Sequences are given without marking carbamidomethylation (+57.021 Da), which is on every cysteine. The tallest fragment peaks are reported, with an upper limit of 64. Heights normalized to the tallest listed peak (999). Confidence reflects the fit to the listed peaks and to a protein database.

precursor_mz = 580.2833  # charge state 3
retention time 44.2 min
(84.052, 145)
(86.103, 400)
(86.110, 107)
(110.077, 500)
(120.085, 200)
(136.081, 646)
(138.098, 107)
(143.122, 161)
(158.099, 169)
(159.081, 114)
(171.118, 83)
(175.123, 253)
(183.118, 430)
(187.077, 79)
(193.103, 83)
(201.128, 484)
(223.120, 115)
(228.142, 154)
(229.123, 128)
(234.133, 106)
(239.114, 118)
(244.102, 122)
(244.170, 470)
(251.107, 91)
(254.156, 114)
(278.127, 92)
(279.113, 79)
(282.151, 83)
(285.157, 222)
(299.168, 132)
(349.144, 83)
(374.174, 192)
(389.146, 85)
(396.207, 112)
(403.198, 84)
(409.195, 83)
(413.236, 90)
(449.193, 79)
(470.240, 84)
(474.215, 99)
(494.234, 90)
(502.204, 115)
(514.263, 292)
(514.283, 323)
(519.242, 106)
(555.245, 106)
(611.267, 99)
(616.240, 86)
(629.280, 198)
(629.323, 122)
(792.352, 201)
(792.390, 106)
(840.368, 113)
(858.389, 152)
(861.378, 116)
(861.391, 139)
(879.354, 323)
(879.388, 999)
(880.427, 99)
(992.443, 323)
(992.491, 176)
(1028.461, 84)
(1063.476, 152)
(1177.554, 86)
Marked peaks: 879.388 -> y7, 201.128 -> a2, 514.283 -> y4, 175.123 -> y1, 285.157 -> internal GIN, 792.352 -> y6, 629.280 -> y5, 374.174 -> b3-H2O, 992.491 -> y8, 158.099 -> y1-NH3, 1063.476 -> y9, 861.391 -> y7-H2O, 299.168 -> internal INA, 229.123 -> b2, 396.207 -> y3-NH3, 611.267 -> y5-H2O, 413.236 -> y3, 1177.554 -> y10, 449.193 -> b4
Putative peptide: EVYGINAISYDTTHR
Match confidence: 0.99
Also possible: none in contention
Modified residues: none
Formula: C76H115N21O26
Calculated mass: 1737.8322 Da
Error: -2.4 ppm
Share of listed intensity explained: 37%
Bond coverage: 11 of 14
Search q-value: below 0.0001
Precursor neutral mass: 1737.828 Da
Order not fixed by the main ion series: E1-V2, Y3-G4, T13-H14

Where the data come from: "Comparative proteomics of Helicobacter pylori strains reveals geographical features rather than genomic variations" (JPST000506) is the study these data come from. Sample details: organism: Helicobacter pylori. The peptides come from proteins digested with trypsin.